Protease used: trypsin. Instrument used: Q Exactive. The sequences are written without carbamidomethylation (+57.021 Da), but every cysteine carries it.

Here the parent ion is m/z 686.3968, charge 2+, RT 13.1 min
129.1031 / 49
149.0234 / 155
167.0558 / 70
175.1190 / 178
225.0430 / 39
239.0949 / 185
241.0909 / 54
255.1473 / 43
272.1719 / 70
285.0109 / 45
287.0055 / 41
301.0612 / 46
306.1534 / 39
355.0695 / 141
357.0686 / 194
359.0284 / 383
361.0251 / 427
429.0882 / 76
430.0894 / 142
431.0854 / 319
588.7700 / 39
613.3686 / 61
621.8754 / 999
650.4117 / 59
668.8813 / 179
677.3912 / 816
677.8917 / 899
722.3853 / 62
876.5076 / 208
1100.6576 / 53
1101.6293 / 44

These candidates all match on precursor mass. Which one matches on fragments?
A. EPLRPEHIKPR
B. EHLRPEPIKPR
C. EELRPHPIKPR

Answer: A
Matched b and y ions stand at 6 for A, 3 for B and 3 for C.

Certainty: near certain, 99%
Peak identities: y1 at 175.1190 | y2-NH3 at 255.1473 | y2 at 272.1719 | y10-NH3^2 at 613.3686 | y10^2 at 621.8754 | y5 at 650.4117 | prec-H2O^2 at 677.3912 | prec-H2O^2 M+1 at 677.8917 | b6 at 722.3853 | y7 at 876.5076